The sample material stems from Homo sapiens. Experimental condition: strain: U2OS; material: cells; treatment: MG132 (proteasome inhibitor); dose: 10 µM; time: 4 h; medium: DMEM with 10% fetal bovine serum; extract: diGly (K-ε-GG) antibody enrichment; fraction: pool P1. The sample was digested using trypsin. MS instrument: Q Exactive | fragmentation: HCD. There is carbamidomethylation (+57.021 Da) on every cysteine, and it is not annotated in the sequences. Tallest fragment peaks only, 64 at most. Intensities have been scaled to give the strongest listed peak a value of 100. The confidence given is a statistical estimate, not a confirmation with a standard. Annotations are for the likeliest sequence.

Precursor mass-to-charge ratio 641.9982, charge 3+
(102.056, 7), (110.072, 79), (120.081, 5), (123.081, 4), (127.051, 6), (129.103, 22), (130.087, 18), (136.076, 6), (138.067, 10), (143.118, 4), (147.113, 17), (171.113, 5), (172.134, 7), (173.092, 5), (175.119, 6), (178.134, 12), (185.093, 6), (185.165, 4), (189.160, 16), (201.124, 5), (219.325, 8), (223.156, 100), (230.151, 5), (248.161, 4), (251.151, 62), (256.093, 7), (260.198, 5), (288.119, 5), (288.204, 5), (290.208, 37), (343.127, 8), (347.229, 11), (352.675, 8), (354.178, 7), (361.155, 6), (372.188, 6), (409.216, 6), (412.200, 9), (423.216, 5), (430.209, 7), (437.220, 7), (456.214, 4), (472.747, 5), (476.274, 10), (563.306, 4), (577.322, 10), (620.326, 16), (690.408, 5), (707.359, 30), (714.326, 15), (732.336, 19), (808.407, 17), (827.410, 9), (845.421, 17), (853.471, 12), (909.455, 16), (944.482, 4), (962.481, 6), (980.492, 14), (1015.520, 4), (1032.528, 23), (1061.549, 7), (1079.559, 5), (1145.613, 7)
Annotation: 102.06 is a1, 129.10 is y1-H2O, 130.09 is y1-NH3, 147.11 is y1, 260.20 is y2, 347.23 is y3, 361.16 is internal SCL, 372.19 is b2, 423.22 is b6++, 472.75 is b7++, 476.27 is y4, 563.31 is y5, 620.33 is y6, 707.36 is y7, 714.33 is b5-H2O, 732.34 is b5, 808.41 is y8, 827.41 is b6-H2O, 845.42 is b6, 909.46 is y9, 944.48 is b7, 962.48 is y10-H2O, 980.49 is y10, 1015.52 is b8, 1061.55 is y11-H2O, 1079.56 is y11
Peptide matches:
- EK[GG]SCLIVATTSGSESIK	99%
Mods: a diglycine remnant of ubiquitin on K2; Calculated monoisotopic mass: 1922.9619 Da; Precursor mass error: +5.6 ppm; Share of listed intensity explained: 36%; Backbone bonds with an ion: 13 of 16; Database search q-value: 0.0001; Organism: Homo sapiens; Order not shown by the fragments: E1-K2, S3-L5